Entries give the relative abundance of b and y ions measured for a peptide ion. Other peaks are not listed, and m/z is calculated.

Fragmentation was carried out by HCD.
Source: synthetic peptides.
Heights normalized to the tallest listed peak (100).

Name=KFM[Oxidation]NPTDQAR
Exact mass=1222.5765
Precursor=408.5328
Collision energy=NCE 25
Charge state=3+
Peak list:
moz:175.119 ab:4.0 annotation:y(1)
moz:245.124 ab:3.0 annotation:y(4)^2+
moz:246.156 ab:9.0 annotation:y(2)
moz:269.128 ab:2.0 annotation:b(4)^2+
moz:276.171 ab:2.0 annotation:b(2)
moz:344.175 ab:36.0 annotation:y(6)^2+
moz:368.178 ab:6.0 annotation:b(6)^2+
moz:374.215 ab:25.0 annotation:y(3)
moz:401.196 ab:2.0 annotation:y(7)^2+
moz:423.206 ab:8.0 annotation:b(3)
moz:425.692 ab:1.0 annotation:b(7)^2+
moz:489.242 ab:100.0 annotation:y(4)
moz:537.249 ab:42.0 annotation:b(4)
moz:590.289 ab:16.0 annotation:y(5)
moz:687.342 ab:4.0 annotation:y(6)
moz:735.349 ab:1.0 annotation:b(6)
moz:850.376 ab:1.0 annotation:b(7)

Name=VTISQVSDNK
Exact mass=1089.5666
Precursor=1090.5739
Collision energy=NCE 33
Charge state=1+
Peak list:
moz:201.123 ab:46.0 annotation:b(2)
moz:261.156 ab:41.0 annotation:y(2)
moz:314.207 ab:25.0 annotation:b(3)
moz:376.183 ab:10.0 annotation:y(3)
moz:401.239 ab:21.0 annotation:b(4)
moz:463.215 ab:100.0 annotation:y(4)
moz:529.298 ab:32.0 annotation:b(5)
moz:562.283 ab:65.0 annotation:y(5)
moz:628.366 ab:26.0 annotation:b(6)
moz:690.342 ab:25.0 annotation:y(6)
moz:777.374 ab:69.0 annotation:y(7)
moz:830.425 ab:12.0 annotation:b(8)
moz:890.458 ab:22.0 annotation:y(8)

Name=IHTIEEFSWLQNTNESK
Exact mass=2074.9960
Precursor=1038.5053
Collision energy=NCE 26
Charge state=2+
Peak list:
moz:234.145 ab:13.9 annotation:y(2)
moz:251.150 ab:100.0 annotation:b(2)
moz:352.198 ab:36.1 annotation:b(3)
moz:465.282 ab:13.9 annotation:b(4)
moz:578.278 ab:16.7 annotation:y(5)
moz:594.325 ab:13.9 annotation:b(5)
moz:692.321 ab:25.0 annotation:y(6)
moz:723.367 ab:13.9 annotation:b(6)
moz:820.380 ab:25.0 annotation:y(7)
moz:870.436 ab:19.4 annotation:b(7)
moz:933.464 ab:36.1 annotation:y(8)
moz:957.468 ab:8.3 annotation:b(8)
moz:981.963 ab:27.8 annotation:y(16)^2+
moz:1119.543 ab:16.7 annotation:y(9)
moz:1143.547 ab:13.9 annotation:b(9)
moz:1206.575 ab:27.8 annotation:y(10)
moz:1353.643 ab:25.0 annotation:y(11)
moz:1384.690 ab:16.7 annotation:b(11)
moz:1482.686 ab:27.8 annotation:y(12)
moz:1611.729 ab:19.4 annotation:y(13)
moz:1724.813 ab:16.7 annotation:y(14)
moz:1825.860 ab:30.6 annotation:y(15)

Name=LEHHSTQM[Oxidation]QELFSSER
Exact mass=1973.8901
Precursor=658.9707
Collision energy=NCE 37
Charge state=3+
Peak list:
moz:175.119 ab:29.0 annotation:y(1)
moz:243.134 ab:22.0 annotation:b(2)
moz:304.162 ab:4.0 annotation:y(2)
moz:313.151 ab:2.0 annotation:y(5)^2+
moz:353.169 ab:3.0 annotation:b(6)^2+
moz:380.193 ab:19.0 annotation:b(3)
moz:391.194 ab:14.0 annotation:y(3)
moz:417.199 ab:27.0 annotation:b(7)^2+
moz:478.226 ab:62.0 annotation:y(4)
moz:490.716 ab:21.0 annotation:b(8)^2+
moz:517.252 ab:12.0 annotation:b(4)
moz:554.746 ab:17.0 annotation:b(9)^2+
moz:604.284 ab:9.0 annotation:b(5)
moz:619.267 ab:7.0 annotation:b(10)^2+
moz:625.294 ab:100.0 annotation:y(5)
moz:705.331 ab:9.0 annotation:b(6)
moz:738.378 ab:81.0 annotation:y(6)
moz:798.360 ab:4.0 annotation:y(13)^2+
moz:833.390 ab:19.0 annotation:b(7)
moz:867.421 ab:44.0 annotation:y(7)
moz:980.425 ab:10.0 annotation:b(8)
moz:995.479 ab:22.0 annotation:y(8)
moz:1108.484 ab:4.0 annotation:b(9)
moz:1142.515 ab:3.0 annotation:y(9)
moz:1237.527 ab:3.0 annotation:b(10)

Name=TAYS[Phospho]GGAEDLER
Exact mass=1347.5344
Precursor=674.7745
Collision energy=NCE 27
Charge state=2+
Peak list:
moz:173.092 ab:86.0 annotation:b(2)
moz:175.119 ab:29.0 annotation:y(1)
moz:304.162 ab:17.0 annotation:y(2)
moz:336.155 ab:23.0 annotation:b(3)
moz:417.246 ab:26.0 annotation:y(3)
moz:503.154 ab:6.0 annotation:b(4)
moz:532.273 ab:29.0 annotation:y(4)
moz:588.732 ab:86.0 annotation:y(10)^2+
moz:624.251 ab:19.0 annotation:y(11)^2+
moz:661.315 ab:48.0 annotation:y(5)
moz:732.352 ab:42.0 annotation:y(6)
moz:789.374 ab:60.0 annotation:y(7)
moz:846.395 ab:100.0 annotation:y(8)
moz:1013.394 ab:91.0 annotation:y(9)
moz:1176.457 ab:33.0 annotation:y(10)

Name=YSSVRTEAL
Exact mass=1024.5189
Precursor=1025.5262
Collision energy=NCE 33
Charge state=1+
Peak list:
moz:251.103 ab:7.0 annotation:b(2)
moz:338.135 ab:10.0 annotation:b(3)
moz:433.229 ab:8.0 annotation:y(4)
moz:437.203 ab:7.0 annotation:b(4)
moz:589.330 ab:14.0 annotation:y(5)
moz:593.304 ab:72.0 annotation:b(5)
moz:688.399 ab:9.0 annotation:y(6)
moz:694.352 ab:15.0 annotation:b(6)
moz:775.431 ab:11.0 annotation:y(7)
moz:823.394 ab:100.0 annotation:b(7)
moz:862.463 ab:9.0 annotation:y(8)
moz:894.432 ab:46.0 annotation:b(8)

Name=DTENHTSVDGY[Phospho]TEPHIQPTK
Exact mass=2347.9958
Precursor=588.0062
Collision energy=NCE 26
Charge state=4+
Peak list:
moz:147.113 ab:13.0 annotation:y(1)
moz:217.082 ab:37.0 annotation:b(2)
moz:345.213 ab:17.0 annotation:y(3)
moz:393.157 ab:4.0 annotation:b(7)^2+
moz:410.737 ab:50.0 annotation:y(7)^2+
moz:450.875 ab:23.0 annotation:y(11)^3+
moz:489.217 ab:36.0 annotation:y(12)^3+
moz:500.204 ab:5.0 annotation:b(9)^2+
moz:525.783 ab:5.0 annotation:y(9)^2+
moz:647.297 ab:13.0 annotation:y(10)^2+
moz:668.633 ab:24.0 annotation:y(17)^3+
moz:675.808 ab:53.0 annotation:y(11)^2+
moz:711.648 ab:59.0 annotation:y(18)^3+
moz:733.322 ab:100.0 annotation:y(12)^2+
moz:745.330 ab:7.0 annotation:y(19)^3+
moz:782.856 ab:14.0 annotation:y(13)^2+
moz:785.306 ab:22.0 annotation:b(7)
moz:820.468 ab:22.0 annotation:y(7)
moz:884.374 ab:6.0 annotation:b(8)

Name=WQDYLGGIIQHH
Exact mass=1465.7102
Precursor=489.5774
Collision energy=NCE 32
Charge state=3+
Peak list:
moz:156.077 ab:49.0 annotation:y(1)
moz:267.643 ab:27.0 annotation:y(4)^2+
moz:293.136 ab:40.0 annotation:y(2)
moz:315.145 ab:15.0 annotation:b(2)
moz:324.185 ab:7.0 annotation:y(5)^2+
moz:352.696 ab:7.0 annotation:y(6)^2+
moz:381.206 ab:19.0 annotation:y(7)^2+
moz:421.194 ab:32.0 annotation:y(3)
moz:430.172 ab:23.0 annotation:b(3)
moz:437.748 ab:10.0 annotation:y(8)^2+
moz:519.280 ab:3.0 annotation:y(9)^2+
moz:534.278 ab:100.0 annotation:y(4)
moz:576.793 ab:3.0 annotation:y(10)^2+
moz:593.235 ab:26.0 annotation:b(4)
moz:647.362 ab:11.0 annotation:y(5)
moz:704.384 ab:24.0 annotation:y(6)
moz:706.320 ab:2.0 annotation:b(5)
moz:761.405 ab:87.0 annotation:y(7)
moz:820.362 ab:12.0 annotation:b(7)
moz:874.489 ab:15.0 annotation:y(8)
moz:933.446 ab:3.0 annotation:b(8)
moz:1037.553 ab:4.0 annotation:y(9)

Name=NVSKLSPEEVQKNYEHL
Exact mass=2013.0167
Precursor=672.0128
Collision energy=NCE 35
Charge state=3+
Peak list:
moz:132.102 ab:12.0 annotation:y(1)
moz:214.119 ab:70.0 annotation:b(2)
moz:269.161 ab:100.0 annotation:y(2)
moz:301.151 ab:15.0 annotation:b(3)
moz:398.203 ab:13.0 annotation:y(3)
moz:402.206 ab:6.0 annotation:y(6)^2+
moz:429.246 ab:5.0 annotation:b(4)
moz:466.235 ab:4.0 annotation:y(7)^2+
moz:492.753 ab:6.0 annotation:b(9)^2+
moz:515.769 ab:6.0 annotation:y(8)^2+
moz:542.330 ab:16.0 annotation:b(5)
moz:561.267 ab:19.0 annotation:y(4)
moz:580.291 ab:6.0 annotation:y(9)^2+
moz:629.362 ab:24.0 annotation:b(6)
moz:644.812 ab:5.0 annotation:y(10)^2+
moz:675.310 ab:35.0 annotation:y(5)
moz:693.338 ab:47.0 annotation:y(11)^2+
moz:736.854 ab:33.0 annotation:y(12)^2+
moz:793.396 ab:17.0 annotation:y(13)^2+
moz:803.405 ab:39.0 annotation:y(6)
moz:855.457 ab:11.0 annotation:b(8)
moz:857.444 ab:9.0 annotation:y(14)^2+
moz:873.439 ab:5.0 annotation:b(15)^2+
moz:900.960 ab:16.0 annotation:y(15)^2+
moz:931.463 ab:22.0 annotation:y(7)
moz:984.500 ab:19.0 annotation:b(9)
moz:1030.532 ab:16.0 annotation:y(8)
moz:1083.568 ab:5.0 annotation:b(10)
moz:1159.574 ab:8.0 annotation:y(9)
moz:1288.617 ab:8.0 annotation:y(10)
moz:1385.670 ab:25.0 annotation:y(11)
moz:1472.702 ab:10.0 annotation:y(12)

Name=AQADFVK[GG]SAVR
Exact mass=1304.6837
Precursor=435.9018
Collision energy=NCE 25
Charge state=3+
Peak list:
moz:175.119 ab:14.0 annotation:y(1)
moz:200.103 ab:44.0 annotation:b(2)
moz:271.140 ab:9.0 annotation:b(3)
moz:274.187 ab:10.0 annotation:y(2)
moz:337.701 ab:35.0 annotation:y(5)^2+
moz:345.224 ab:21.0 annotation:y(3)
moz:386.167 ab:6.0 annotation:b(4)
moz:387.235 ab:14.0 annotation:y(6)^2+
moz:432.257 ab:100.0 annotation:y(4)
moz:460.769 ab:29.0 annotation:y(7)^2+
moz:518.283 ab:7.0 annotation:y(8)^2+
moz:533.235 ab:12.0 annotation:b(5)
moz:553.801 ab:37.0 annotation:y(9)^2+
moz:674.394 ab:71.0 annotation:y(5)
moz:773.463 ab:17.0 annotation:y(6)
moz:920.531 ab:7.0 annotation:y(7)
moz:1035.558 ab:2.0 annotation:y(8)